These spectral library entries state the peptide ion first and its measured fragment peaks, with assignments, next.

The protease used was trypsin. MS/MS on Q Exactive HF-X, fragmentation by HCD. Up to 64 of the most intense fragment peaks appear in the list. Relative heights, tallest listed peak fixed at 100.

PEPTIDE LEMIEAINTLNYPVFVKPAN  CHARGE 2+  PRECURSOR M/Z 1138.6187
120.083 39 imm. F
129.104 43
169.100 21 int(PA)
215.142 11 a2
216.762 19
217.140 14
229.121 18
235.110 11
243.137 57 b2
268.134 12
300.957 13
301.155 62 y3
314.176 18 int(IEA)
344.203 21 int(PVF)
358.214 52
364.170 21
374.180 54 b3
412.226 18 y4-NH3
419.446 12
429.252 100 y4
443.279 25
445.219 21 int(MIEA)
471.301 14
487.264 14 b4
528.318 15 y5
541.270 15
558.303 14
571.372 24 int(PVFVK)
574.259 28
616.309 12 b5
640.345 16
658.359 16 y6-NH3
675.392 28 y6
687.348 56 b6
720.382 13
722.376 15
760.423 12
783.928 13
784.420 21
798.404 11
800.431 19 b7
810.424 13
871.521 55 y8
872.505 17
1015.528 11 b9
1033.611 28
1034.593 37
1093.039 16
1115.573 16
1148.635 46 y10
1261.713 15 y11
1262.689 14
1362.772 14 y12
1405.723 15 b12
1459.776 17 y13-NH3
1472.772 73
1476.808 44 y13
1478.858 22
1589.883 17 y14
1619.841 30
1620.820 11
1643.889 12 y15-NH3
1660.939 14 y15
1789.960 12 y16
Confidence: confident, 99%

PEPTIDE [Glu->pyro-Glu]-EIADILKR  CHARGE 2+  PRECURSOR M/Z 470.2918
104.055 4
110.073 8
120.083 52
129.068 11
129.104 17
130.088 7
136.078 9
141.068 7
143.120 50
147.115 12
157.136 4 int(IA-CO)
158.095 5 y1-NH3
159.078 8 int(AD-CO)
171.115 17
175.122 63 y1
185.131 7 int(IA)
185.167 8
187.074 29 int(AD)
197.131 84 a2
199.183 8
201.091 5
201.126 13 int(DI-CO)
203.105 19
211.147 6
213.163 5
225.127 17 b2
229.121 4 int(DI)
231.101 18
235.122 6
242.189 5 int(LK)
258.113 9
260.201 5
265.198 29 y4^2
268.170 6 a3
272.162 6
286.143 11
296.165 23 b3
300.160 31 int(IAD)
300.947 5
303.218 45 y2
322.713 35 y5^2
357.180 8
358.231 73 y6^2
365.187 17
371.194 5
383.195 7 a4
386.183 15
411.193 61 b4
414.776 4 y7^2
416.304 100 y3
461.287 7 precursor-H2O^2
496.284 13 a5
517.226 26
524.277 10 b5
529.389 74 y4
544.337 5
580.316 5
615.371 6
644.418 56 y5
664.296 7
697.444 5 y6-H2O
715.457 48 y6
726.349 5
928.540 11
Confidence: fairly confident, 90%